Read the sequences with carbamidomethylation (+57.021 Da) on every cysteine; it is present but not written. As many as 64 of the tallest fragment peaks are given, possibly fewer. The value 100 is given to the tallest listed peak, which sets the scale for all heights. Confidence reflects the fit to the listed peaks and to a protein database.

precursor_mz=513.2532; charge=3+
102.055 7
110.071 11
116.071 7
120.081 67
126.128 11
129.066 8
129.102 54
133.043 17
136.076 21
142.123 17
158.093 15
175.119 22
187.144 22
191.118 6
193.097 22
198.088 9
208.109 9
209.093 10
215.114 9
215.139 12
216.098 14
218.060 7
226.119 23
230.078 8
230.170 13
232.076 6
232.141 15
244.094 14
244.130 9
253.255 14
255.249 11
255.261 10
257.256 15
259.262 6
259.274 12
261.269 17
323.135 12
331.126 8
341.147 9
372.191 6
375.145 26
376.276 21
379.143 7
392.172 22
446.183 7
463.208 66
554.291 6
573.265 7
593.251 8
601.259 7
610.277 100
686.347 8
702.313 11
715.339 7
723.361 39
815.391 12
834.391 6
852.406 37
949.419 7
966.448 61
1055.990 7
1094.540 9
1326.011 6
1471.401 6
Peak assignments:
- immonium E, 102.055
- immonium F, 120.081
- immonium C(cam), 133.043
- y1-NH3, 158.093
- y1, 175.119
- a2, 187.144
- internal-TN-H2O, 198.088
- y2-NH3, 215.114
- b2, 215.139
- internal-TN, 216.098
- internal-CG, 218.060
- internal-ND, 230.078
- internal-AC, 232.076
- y2, 232.141
- internal-NE, 244.094
- internal-DK, 244.130
- internal-TND, 331.126
- internal-KNE, 372.191
- y3-NH3, 375.145
- internal-FAC, 379.143
- y3, 392.172
- y4-NH3, 446.183
- y4, 463.208
- b5-H2O, 554.291
- y5-NH3, 593.251
- y5, 610.277
- b6, 686.347
- y6, 723.361
- b7, 815.391
- y7-H2O, 834.391
- y7, 852.406
- y8-NH3, 949.419
- y8, 966.448
- y9, 1094.540
Sequences that fit:
* ITNDKNELFACGR (prob. 99%)
Mods: only the fixed ones; Formula: C64H104N20O22S; Precursor error: +1.5 ppm; Cleavages seen: 10 of 12; Protein match: MD-2-related lipid-recognition domain-containing protein (MGAL_10B057999, A0A8B6HSA5); Position in protein: 357-369; Protein's organism: Mytilus galloprovincialis; Precursor neutral mass: 1536.738 Da; Residues whose order the peaks leave open: I1-T2, N3-D4

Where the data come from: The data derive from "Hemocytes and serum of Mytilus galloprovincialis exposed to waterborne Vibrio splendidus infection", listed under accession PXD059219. The origin of the sample is Mytilus galloprovincialis. The sample: run type: fraction series; material: hemocytes; tmt mix: 5 control and 5 Vibrio splendidus infected pools; fraction: high pH fraction 2. Digestion of the proteins employed trypsin. Which instrument? LTQ Orbitrap Elite.